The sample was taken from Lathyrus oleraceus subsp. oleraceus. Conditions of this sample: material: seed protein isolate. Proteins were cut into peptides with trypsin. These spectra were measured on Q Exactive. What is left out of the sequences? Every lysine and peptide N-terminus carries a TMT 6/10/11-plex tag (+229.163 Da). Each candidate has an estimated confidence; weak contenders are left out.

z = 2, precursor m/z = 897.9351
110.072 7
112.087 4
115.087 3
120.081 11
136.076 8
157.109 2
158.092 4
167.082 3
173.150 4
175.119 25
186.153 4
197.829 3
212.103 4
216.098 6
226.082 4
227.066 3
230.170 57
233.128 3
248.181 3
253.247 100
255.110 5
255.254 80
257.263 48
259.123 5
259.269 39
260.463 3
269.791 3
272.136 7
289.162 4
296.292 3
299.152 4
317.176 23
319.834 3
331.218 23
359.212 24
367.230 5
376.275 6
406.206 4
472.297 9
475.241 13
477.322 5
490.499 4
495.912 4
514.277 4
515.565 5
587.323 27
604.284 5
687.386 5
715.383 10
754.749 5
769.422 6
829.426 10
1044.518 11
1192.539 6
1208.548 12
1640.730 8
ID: ELDQNTNFEWNR, near certain
Modifications: only the fixed ones
Molecular formula: C75[13C]4H116N21[15N]O26
Monoisotopic mass: 1793.8536 Da
Error: +1.2 ppm
Bonds covered: 10 of 11
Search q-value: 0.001
Protein match: Ubiquitin carboxyl-terminal hydrolase (KIW84_056941, A0A9D5AN76)
Species: Pisum sativum
Order not shown by the fragments: T6-N7
What each peak is:
112.087  R-NH3 immonium
120.081  F immonium
157.109  y1-H2O
158.092  y1-NH3
175.119  y1
230.170  whole tag
272.136  y2-NH3
289.162  y2
331.218  a1
359.212  b1
472.297  b2
475.241  y3
587.323  b3
604.284  y4
687.386  a4
715.383  b4
829.426  b5
1044.518  b7
1208.548  y9